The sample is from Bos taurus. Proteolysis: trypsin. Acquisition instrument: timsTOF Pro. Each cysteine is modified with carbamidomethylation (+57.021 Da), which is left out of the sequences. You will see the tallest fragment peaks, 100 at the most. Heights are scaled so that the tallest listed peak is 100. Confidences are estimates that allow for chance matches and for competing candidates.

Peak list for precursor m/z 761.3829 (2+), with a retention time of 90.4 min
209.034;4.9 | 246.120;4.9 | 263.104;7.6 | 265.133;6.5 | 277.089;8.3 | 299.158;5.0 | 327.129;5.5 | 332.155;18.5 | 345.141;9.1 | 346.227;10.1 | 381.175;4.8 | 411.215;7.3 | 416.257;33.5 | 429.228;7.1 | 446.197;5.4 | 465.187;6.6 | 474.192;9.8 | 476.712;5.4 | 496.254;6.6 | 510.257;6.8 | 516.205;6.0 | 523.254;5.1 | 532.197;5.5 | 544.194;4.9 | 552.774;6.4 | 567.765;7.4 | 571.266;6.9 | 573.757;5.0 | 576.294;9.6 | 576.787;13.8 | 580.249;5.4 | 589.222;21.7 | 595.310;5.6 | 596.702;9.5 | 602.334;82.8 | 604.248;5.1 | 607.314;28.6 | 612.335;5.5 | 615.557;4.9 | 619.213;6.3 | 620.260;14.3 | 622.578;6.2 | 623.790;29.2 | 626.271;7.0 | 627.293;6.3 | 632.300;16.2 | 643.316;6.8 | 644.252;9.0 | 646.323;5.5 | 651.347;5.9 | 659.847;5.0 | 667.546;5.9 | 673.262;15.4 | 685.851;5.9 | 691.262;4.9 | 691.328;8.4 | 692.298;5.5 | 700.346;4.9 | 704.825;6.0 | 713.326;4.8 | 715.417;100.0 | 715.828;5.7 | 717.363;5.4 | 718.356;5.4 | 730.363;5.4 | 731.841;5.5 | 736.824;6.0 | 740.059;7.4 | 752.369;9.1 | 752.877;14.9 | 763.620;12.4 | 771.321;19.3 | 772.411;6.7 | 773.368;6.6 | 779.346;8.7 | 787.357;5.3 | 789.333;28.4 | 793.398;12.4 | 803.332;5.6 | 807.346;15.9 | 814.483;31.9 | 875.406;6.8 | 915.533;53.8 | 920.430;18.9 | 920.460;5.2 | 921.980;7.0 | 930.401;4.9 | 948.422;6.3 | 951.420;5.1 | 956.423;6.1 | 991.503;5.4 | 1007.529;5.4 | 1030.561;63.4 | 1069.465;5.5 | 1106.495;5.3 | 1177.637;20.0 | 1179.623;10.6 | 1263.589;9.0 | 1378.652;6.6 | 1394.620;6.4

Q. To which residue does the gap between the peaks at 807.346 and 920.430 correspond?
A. Gap of 113.084 observed, consistent with residue mass 113.084 for leucine or isoleucine (L/I).

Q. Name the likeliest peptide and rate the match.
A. DAGTFDTVLWAIGR
Estimated probability: 99%
Other candidates: none

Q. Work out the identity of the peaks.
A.
| m/z | ion |
|---|---|
| 416.26 | y4+ |
| 602.33 | y5+ +W |
| 715.42 | y6+ +L |
| 814.48 | y7+ +V |
| 915.53 | y8+ +T |
| 1030.56 | y9+ +D |
| 1177.64 | y10+ +F |
| 345.14 | b4+ |
| 807.35 | b8+ |
| 920.43 | b9+ +L |
| 1106.50 | b10+ +W |
| 659.85 | y12-NH3++ |
| 327.13 | b4-H2O+ |
| 474.19 | b5-H2O+ |
| 589.22 | b6-H2O+ |
| 789.33 | b8-H2O+ |
| 779.35 | a8+ |
| 752.37 | prec-H2O++ |
| 752.88 | prec-NH3++ |
| 429.23 | int DTVL |